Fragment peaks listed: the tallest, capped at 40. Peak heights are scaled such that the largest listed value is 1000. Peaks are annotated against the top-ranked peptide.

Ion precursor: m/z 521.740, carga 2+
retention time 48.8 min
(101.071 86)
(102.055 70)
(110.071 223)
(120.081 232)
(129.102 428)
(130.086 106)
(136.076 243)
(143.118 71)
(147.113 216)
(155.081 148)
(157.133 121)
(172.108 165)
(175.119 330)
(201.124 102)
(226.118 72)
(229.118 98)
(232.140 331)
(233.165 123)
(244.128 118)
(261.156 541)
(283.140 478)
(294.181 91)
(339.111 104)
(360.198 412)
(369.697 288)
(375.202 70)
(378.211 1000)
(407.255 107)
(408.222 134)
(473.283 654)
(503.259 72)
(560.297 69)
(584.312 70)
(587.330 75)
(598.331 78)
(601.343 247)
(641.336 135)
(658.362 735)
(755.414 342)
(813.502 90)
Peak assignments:
immonium Q	101.071
int(PG)	155.081
y1	175.119
y2	232.140
int(PGQ)	283.140
y3	360.198
y7-NH3(2+)	369.697
y7(2+)	378.211
y4	473.283
y5-NH3	584.312
y5	601.343
y6-NH3	641.336
y6	658.362
y7	755.414
Call: C[Pyro-carbamidomethyl]GSPGQLQGR (likely, 70%)
Precursor neutral mass: 1041.465 Da

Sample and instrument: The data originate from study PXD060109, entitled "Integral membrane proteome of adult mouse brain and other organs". Taxonomy: Mus musculus. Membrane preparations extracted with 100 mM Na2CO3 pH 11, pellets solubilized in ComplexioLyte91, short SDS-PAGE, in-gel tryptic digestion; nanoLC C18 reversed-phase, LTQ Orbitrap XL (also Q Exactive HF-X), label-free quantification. Sample conditions: genotype: wild type; material: spleen; extract: integral membrane fraction (carbonate-extracted); time: adult. Proteins were proteolysed with trypsin.